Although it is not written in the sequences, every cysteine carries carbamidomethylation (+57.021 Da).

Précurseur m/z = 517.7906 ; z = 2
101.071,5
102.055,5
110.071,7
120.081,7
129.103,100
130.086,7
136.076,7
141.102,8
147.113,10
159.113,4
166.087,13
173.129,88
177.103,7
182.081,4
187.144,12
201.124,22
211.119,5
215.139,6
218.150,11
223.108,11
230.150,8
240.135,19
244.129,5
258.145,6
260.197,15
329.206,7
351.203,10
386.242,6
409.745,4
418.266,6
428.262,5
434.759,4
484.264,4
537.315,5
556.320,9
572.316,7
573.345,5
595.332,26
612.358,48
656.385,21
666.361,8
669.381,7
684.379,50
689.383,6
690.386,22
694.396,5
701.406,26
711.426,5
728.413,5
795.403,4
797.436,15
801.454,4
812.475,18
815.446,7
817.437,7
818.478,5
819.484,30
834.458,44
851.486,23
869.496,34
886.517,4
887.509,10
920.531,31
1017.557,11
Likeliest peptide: TVARAGQKGF
Match probability: 99%
Modified residues: none
Formula: C45H75N15O13
Explained intensity: 39%
Bonds covered: 6 of 9
Source protein: Large ribosomal subunit protein uL3 (rpl-3, P50880)
Location: 265-274
Observed mass: 1033.567 Da
Order taken from the database: T1-V2, A3-R4, A5-G6
Peak identities: 166.087 (y1+); 223.108 (y2+); 351.203 (y3+); 834.458 (y8+); 201.124 (b2+); 428.262 (b4+); 556.320 (b6+); 684.379 (b7+); 812.475 (b8+); 869.496 (b9+); 817.437 (y8-NH3+); 851.486 (b9-H2O+); 173.129 (a2+); 656.385 (a7+); 101.071 (Q immonium); 120.081 (F immonium)

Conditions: Species: Caenorhabditis elegans. Experimental condition: strain: syp-4::ha(ie29); gfp::cosa-1(meIs8); genotype: HA-tagged SYP-4, GFP-tagged COSA-1; material: meiotic nuclei from germline; time: young adult (48 hours after L1); medium: peptone-enriched nematode growth medium with E. coli OP50; treatment: bait: anti-HA antibody (SYP-4::HA); extract: anti-HA immunoprecipitation, in-gel digestion. The digestion used chymotrypsin.